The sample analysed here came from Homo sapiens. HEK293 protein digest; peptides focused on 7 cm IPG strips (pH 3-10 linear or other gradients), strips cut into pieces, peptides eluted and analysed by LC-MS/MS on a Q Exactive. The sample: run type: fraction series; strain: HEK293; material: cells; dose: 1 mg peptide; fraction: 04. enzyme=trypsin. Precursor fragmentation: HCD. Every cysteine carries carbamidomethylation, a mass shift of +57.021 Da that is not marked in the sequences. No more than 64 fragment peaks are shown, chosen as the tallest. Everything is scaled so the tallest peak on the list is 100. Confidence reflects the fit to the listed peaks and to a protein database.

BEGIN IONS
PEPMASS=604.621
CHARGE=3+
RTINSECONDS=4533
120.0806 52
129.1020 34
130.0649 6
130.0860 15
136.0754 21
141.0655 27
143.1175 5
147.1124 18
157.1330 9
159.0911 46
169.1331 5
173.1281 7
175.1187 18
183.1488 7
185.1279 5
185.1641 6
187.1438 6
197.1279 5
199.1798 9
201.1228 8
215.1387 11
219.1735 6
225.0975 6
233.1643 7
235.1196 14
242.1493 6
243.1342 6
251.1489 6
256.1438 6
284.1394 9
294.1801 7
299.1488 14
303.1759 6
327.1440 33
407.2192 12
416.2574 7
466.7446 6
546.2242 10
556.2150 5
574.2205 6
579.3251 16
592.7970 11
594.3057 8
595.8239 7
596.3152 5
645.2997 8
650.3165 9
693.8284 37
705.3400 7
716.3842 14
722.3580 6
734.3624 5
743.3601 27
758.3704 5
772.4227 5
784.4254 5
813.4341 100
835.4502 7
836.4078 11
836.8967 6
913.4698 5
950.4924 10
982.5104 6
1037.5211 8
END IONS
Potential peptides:
1) (carb)-PWVSDFSHPHYLAGR | 99%
Modified residues: carbamylation on the N-terminus
Calculated monoisotopic mass: 1810.8540 Da
Matched intensity: 64%
Protein match: Cytosolic non-specific dipeptidase (CNDP2, Q96KP4)
Protein's organism: Homo sapiens
Annotated peaks: y7 = 813.4341, immonium F = 120.0806, immonium W = 159.0911, y12++ = 693.8284, b2 = 327.1440, b1 = 141.0655, y13++ = 743.3601, immonium Y = 136.0754, y1 = 175.1187, y5 = 579.3251, internal HP = 235.1196, a2 = 299.1488, y6 = 716.3842, y7++ = 407.2192, y10++ = 592.7970, y14++ = 836.4078, y8 = 950.4924, y11++ = 650.3165, internal LA-CO = 157.1330, y9 = 1037.5211, y4 = 416.2574, y3 = 303.1759, internal SH = 225.0975, internal LAG = 242.1493, internal LA = 185.1279, y13-H2O++ = 734.3624